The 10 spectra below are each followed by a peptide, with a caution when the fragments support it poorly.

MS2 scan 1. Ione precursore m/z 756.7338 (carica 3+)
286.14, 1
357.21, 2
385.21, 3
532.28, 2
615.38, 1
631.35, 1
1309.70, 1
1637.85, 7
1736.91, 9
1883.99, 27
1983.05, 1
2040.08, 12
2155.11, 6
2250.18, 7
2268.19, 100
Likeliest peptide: IN(+0.98)GVFVDK(+86.04)EEHAQVVELVR
P(correct): 40%
Competing matches: something else, probability 60%
Ions assigned: 286.14 = b3 | 357.21 = a4 | 385.21 = b4 | 532.28 = b5 | 615.38 = y5 | 631.35 = b6 | 1637.85 = y13 | 1736.91 = y14 | 1883.99 = y15 | 1983.05 = y16 | 2040.08 = y17 | 2155.11 = y18 | 2268.19 = parent

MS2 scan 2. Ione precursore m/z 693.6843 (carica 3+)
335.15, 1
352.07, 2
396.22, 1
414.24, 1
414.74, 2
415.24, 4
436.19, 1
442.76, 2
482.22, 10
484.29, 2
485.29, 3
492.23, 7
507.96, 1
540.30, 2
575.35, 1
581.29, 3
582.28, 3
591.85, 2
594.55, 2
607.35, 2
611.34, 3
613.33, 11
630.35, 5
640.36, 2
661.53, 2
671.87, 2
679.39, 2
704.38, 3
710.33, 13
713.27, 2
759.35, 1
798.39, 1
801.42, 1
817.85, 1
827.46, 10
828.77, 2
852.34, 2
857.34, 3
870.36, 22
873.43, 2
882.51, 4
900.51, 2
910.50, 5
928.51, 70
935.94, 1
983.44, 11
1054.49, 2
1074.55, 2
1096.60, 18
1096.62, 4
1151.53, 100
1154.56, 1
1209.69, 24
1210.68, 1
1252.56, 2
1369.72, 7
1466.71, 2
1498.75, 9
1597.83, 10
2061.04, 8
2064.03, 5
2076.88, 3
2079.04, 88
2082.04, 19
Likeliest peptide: RDVIEK(+86.04)TPALC(+57.02)EVFC(+57.02)R
P(correct): 90%
Competing matches: nothing close
Ions assigned: 335.15 = y2 | 414.24 = b6^2+ | 482.22 = y3 | 484.29 = b4 | 492.23 = y7^2+ | 581.29 = y4 | 613.33 = b5 | 710.33 = y5 | 798.39 = y12^2+ | 827.46 = b6 | 870.36 = y6 | 900.51 = a7 | 910.50 = b7-H2O | 928.51 = b7 | 983.44 = y7 | 1054.49 = y8 | 1096.60 = b9 | 1151.53 = y9 | 1209.69 = b10 | 1369.72 = b11 | 1466.71 = y11 | 1498.75 = b12 | 1597.83 = b13 | 2079.04 = parent

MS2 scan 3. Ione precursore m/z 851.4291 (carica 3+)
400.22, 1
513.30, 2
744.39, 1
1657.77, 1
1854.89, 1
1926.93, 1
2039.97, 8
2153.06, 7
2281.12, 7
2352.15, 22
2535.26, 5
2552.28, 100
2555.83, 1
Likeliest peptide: SIAQLNAENDHPFYYK(+86.04)IDTVK
P(correct): 40%
Competing matches: something else, probability 60%
Ions assigned: 400.22 = b4 | 513.30 = b5 | 1854.89 = y14 | 2039.97 = y16 | 2153.06 = y17 | 2281.12 = y18 | 2352.15 = y19 | 2552.28 = parent

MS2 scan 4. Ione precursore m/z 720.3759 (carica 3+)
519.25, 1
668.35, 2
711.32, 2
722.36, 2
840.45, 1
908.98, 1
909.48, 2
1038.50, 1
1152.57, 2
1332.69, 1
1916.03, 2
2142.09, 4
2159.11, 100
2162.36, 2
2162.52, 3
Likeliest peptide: NEVHDEK(+86.04)VLVIEHENLR
P(correct): 35%
Competing matches: something else, probability 65%
Ions assigned: 519.25 = b8^2+ | 668.35 = y5 | 840.45 = y13^2+ | 908.98 = y14^2+ | 1916.03 = y15 | 2159.11 = parent

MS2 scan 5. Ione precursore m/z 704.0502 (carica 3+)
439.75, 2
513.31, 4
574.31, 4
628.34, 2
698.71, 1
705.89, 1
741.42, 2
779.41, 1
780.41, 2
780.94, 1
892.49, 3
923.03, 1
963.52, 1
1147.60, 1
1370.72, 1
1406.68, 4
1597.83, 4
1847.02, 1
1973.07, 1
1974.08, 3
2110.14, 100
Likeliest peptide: HQK(+58.01)VVEIAPATHLDPQLR
P(correct): 65%
Competing matches: something else, probability 35%
Ions assigned: 439.75 = y7^2+ | 513.31 = y4 | 574.31 = y10^2+ | 628.34 = y5 | 741.42 = y6 | 779.41 = b6 | 892.49 = b7 | 923.03 = y16^2+ | 963.52 = b8 | 1147.60 = y10 | 1597.83 = b14 | 1973.07 = y17 | 2110.14 = parent

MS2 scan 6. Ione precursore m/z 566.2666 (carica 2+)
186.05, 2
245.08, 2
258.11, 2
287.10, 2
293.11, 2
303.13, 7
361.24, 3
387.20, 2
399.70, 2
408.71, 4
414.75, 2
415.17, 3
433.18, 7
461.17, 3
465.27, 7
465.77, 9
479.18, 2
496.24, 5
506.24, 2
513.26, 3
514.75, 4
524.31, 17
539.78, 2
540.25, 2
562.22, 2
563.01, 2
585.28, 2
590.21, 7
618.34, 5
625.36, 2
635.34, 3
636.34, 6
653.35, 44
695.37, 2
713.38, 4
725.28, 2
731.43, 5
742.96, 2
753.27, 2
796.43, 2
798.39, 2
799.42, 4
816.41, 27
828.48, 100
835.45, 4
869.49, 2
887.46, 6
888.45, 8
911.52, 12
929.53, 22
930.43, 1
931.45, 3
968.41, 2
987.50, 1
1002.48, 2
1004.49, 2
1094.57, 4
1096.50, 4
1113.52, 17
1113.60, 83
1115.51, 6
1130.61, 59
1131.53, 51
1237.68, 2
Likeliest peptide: EDAYEYK(+86.04)K
P(correct): 90%
Competing matches: nothing close
Ions assigned: 245.08 = b2 | 361.24 = y2 | 399.70 = y5-H2O^2+ | 408.71 = y5^2+ | 461.17 = b4-H2O | 479.18 = b4 | 524.31 = y3 | 590.21 = b5-H2O | 635.34 = y4-H2O | 653.35 = y4 | 753.27 = b6-H2O | 798.39 = y5-H2O | 816.41 = y5 | 887.46 = y6 | 968.41 = b7-NH3 | 1002.48 = y7 | 1131.53 = parent

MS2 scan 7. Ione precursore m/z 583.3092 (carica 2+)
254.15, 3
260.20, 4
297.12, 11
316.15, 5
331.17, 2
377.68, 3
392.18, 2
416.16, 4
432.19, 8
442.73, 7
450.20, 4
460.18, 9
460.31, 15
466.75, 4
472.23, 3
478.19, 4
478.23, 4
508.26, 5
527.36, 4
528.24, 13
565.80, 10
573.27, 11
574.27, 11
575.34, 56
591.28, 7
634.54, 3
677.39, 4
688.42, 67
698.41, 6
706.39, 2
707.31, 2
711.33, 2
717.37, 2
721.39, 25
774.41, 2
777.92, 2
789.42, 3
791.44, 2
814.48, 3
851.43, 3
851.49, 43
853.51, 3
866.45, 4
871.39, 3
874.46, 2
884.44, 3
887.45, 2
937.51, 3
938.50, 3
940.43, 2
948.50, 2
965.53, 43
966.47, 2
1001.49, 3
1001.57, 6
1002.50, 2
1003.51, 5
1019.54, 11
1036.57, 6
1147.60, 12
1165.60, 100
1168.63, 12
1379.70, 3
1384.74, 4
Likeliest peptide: EANYIDK(+72.02)IK
P(correct): 75%
Competing matches: something else, probability 25%
Ions assigned: 260.20 = y2 | 297.12 = b3-H2O | 392.18 = internal YID | 450.20 = a4 | 460.31 = y3 | 478.19 = b4 | 573.27 = b5-H2O | 575.34 = y4 | 688.42 = y5 | 851.49 = y6 | 948.50 = y7-NH3 | 965.53 = y7 | 1001.49 = b8-H2O | 1019.54 = y8-NH3 | 1036.57 = y8

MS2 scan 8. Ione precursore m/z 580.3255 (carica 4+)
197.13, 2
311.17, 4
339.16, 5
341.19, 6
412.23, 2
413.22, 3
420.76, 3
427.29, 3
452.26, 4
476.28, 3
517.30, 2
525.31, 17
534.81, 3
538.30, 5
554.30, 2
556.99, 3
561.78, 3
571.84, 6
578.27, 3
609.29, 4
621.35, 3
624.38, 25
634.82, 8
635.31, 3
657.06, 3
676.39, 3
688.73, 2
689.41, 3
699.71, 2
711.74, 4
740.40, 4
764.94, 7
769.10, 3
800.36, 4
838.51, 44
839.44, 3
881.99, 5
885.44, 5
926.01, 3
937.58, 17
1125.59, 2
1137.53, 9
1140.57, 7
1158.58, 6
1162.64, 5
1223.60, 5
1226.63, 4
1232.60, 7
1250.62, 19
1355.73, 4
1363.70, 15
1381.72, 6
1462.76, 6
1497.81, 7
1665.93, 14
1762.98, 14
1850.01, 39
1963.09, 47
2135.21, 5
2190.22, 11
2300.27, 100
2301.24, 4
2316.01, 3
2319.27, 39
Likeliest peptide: QGAVISPHYDSLLVK(+86.04)VIAHGK
P(correct): 90%
Competing matches: nothing close
Ions assigned: 339.16 = b4-NH3 | 341.19 = y3 | 412.23 = y4 | 452.26 = b5-NH3 | 525.31 = y5 | 538.30 = b6-H2O | 578.27 = b11^2+ | 624.38 = y6 | 634.82 = b12^2+ | 711.74 = y19^3+ | 764.94 = y13^2+ | 838.51 = y7 | 839.44 = b15-NH3^2+ | 881.99 = y15^2+ | 937.58 = y8 | 1137.53 = b11-H2O | 1250.62 = b12-H2O | 1363.70 = b13-H2O | 1381.72 = b13 | 1462.76 = b14-H2O | 1665.93 = y14 | 1762.98 = y15 | 1850.01 = y16 | 1963.09 = y17 | 2190.22 = y20

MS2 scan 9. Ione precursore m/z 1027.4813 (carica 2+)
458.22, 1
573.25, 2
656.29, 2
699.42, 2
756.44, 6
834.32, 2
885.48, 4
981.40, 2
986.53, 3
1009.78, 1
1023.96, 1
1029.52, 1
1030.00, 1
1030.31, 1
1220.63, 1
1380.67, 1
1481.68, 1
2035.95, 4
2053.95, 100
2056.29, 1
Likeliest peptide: AADK(+72.02)DTC(+57.02)FSTEGPNLVTR
P(correct): 85%
Competing matches: something else, probability 15%
Ions assigned: 458.22 = b4 | 573.25 = b5 | 656.29 = b6-H2O | 699.42 = y6 | 756.44 = y7 | 834.32 = b7 | 885.48 = y8 | 981.40 = b8 | 986.53 = y9 | 1220.63 = y11 | 1380.67 = y12 | 1481.68 = y13 | 2053.95 = parent

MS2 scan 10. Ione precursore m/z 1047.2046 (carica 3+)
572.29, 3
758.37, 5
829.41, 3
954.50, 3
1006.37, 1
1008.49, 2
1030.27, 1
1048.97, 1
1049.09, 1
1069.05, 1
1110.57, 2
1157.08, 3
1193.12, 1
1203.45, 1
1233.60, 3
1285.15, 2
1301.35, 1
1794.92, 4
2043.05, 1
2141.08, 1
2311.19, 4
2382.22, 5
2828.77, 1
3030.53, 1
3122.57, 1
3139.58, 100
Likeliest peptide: LEDTLWAGLTDQHVK(+86.04)LPMGMTAENLAAK
P(correct): 35%
Competing matches: something else, probability 65%
Ions assigned: 572.29 = b5 | 758.37 = b6 | 829.41 = b7 | 954.50 = y17-NH3^2+ | 1233.60 = y12 | 2141.08 = y19 | 2311.19 = y21 | 2382.22 = y22 | 3139.58 = parent

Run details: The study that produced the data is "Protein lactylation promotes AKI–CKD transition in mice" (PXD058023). The sample was prepared from Mus musculus. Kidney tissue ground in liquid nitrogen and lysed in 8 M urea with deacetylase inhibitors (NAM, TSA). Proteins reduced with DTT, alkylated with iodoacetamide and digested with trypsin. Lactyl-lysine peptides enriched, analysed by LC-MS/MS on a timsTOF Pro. The digest was prepared with trypsin. Instrument: timsTOF Pro. The peak lists were processed by MaxQuant, which moves fragments of known charge to their 1+ m/z.